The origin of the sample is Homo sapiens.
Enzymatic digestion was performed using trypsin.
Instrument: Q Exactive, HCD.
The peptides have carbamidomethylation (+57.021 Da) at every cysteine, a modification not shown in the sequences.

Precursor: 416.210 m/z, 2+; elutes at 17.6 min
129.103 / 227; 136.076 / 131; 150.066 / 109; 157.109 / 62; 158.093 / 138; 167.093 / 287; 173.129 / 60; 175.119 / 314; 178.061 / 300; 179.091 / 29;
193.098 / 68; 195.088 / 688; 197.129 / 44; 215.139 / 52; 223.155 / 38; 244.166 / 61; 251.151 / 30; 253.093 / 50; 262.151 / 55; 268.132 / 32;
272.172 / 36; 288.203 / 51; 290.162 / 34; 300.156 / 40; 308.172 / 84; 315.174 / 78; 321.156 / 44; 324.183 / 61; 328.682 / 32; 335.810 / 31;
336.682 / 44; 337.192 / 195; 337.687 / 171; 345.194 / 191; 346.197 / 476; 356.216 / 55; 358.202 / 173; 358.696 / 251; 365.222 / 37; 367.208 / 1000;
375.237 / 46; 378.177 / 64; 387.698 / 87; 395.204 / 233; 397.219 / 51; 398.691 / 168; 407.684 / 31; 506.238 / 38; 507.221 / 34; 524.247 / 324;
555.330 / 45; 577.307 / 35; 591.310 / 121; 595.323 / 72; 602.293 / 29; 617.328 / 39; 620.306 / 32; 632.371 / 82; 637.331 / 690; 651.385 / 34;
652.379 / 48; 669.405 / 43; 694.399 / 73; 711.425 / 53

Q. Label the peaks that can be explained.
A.
immonium Y: 136.076
y(1)-18: 157.109
y(1)-17: 158.093
a(2): 167.093
y(1): 175.119
b(2): 195.088
b(3)-18: 290.162
int. LQ[Deamidated]G: 300.156
b(3): 308.172
y(2)-17: 321.156
y(3)-17: 378.177
y(6)^2: 387.698
y(3): 395.204
y(4)-18: 506.238
y(4)-17: 507.221
y(4): 524.247
y(5)-17: 620.306
y(5): 637.331

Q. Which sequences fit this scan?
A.
1. GHLQ[Deamidated]GYR (confident)

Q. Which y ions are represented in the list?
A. y1, y3, y4, y5 and y6.

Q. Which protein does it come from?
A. Neuronal cell adhesion molecule (NRCAM, Q92823), residues 876 to 882.

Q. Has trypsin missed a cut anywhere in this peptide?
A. There are none.